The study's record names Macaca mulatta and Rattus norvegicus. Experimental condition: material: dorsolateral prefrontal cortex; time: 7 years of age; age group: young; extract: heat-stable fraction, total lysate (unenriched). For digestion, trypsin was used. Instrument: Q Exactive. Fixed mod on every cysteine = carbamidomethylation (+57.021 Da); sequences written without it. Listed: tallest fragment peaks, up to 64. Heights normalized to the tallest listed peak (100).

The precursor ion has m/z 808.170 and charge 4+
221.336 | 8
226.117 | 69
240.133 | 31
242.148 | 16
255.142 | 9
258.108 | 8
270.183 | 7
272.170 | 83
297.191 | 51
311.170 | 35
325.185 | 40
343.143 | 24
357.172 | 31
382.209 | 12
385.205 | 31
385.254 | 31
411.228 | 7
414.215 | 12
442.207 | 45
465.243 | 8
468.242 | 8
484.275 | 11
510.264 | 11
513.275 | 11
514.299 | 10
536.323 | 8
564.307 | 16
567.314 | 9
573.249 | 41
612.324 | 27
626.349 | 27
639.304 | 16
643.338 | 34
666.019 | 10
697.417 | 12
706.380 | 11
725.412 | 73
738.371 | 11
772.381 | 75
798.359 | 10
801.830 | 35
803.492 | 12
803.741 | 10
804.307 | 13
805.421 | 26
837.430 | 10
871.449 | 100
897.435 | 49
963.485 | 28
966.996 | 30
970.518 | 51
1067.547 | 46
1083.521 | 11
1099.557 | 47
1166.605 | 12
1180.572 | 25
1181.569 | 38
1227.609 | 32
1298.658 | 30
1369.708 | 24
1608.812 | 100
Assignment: IQDVGLVPMGGVMPGAVPAAAAQEVVEEEIPR
Match confidence: high, 99%
Elemental formula: C141H233N37O45S2 | Theoretical neutral mass: 3228.6523 Da | Matched intensity: 71% | Backbone bonds with an ion: 19 of 31 | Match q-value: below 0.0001 | Measured neutral mass: 3228.651 Da | Order not fixed by the main ion series: I1-Q2, V4-L6, P8-G11, P14-V17, P18-A20, P31-R32
Assignments: 1608.81 is y15, 871.45 is y7, 272.17 is y2, 772.38 is y6, 725.41 is b7, 226.12 is int PGA, 970.52 is y8, 1099.56 is y9, 1067.55 is b11, 442.21 is int PMGGV, 573.25 is int PMGGVM, 325.19 is int PGAV, 311.17 is int PAAA, 643.34 is y5, 1227.61 is y10, 385.21 is int DVGL, 385.25 is y3, 357.17 is b3, 240.13 is int PAA, 967.00 is y19^2, 1298.66 is y11, 626.35 is b6, 343.14 is int PMGG, 1369.71 is y12, 242.15 is b2, 1166.61 is b12, 382.21 is int PAAAA, 697.42 is a7, 510.26 is int PAAAAQ, 514.30 is y4, 255.14 is y2-NH3, 258.11 is int QE